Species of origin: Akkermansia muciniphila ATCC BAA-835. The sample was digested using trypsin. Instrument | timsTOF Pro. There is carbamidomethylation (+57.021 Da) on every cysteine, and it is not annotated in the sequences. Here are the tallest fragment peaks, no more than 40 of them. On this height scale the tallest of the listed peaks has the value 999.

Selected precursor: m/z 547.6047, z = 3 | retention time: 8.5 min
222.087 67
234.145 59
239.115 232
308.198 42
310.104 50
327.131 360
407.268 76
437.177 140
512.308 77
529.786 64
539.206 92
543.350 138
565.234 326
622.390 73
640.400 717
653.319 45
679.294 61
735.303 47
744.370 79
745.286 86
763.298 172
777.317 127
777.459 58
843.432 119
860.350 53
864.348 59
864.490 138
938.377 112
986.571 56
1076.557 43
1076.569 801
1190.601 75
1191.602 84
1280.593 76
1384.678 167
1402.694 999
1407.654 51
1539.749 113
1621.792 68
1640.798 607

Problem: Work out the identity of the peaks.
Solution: y2 at 234.145, y5 at 543.350, y6 at 640.400, y7 at 777.459, y8 at 864.490, y10 at 1076.569, y11 at 1191.602, y12 2+ at 653.319, y13 at 1402.694, y14 at 1539.749, b2 at 239.115, b5 at 565.234, b7 at 777.317, b8 at 864.348, b13 at 1407.654, y6-H2O at 622.390, y10-H2O 2+ at 529.786, y13-H2O at 1384.678, precursor at 1640.798, internal PPL at 308.198, internal PND at 327.131, internal PN[Deamidated]SH at 437.177, internal PNDPN[Deamidated] at 539.206

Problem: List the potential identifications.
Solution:
1. THPNDPN[Deamidated]SHPPLVSK, confident

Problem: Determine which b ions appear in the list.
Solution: b2, b5, b7, b8 and b13.

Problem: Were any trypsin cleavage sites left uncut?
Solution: Missed sites: 0.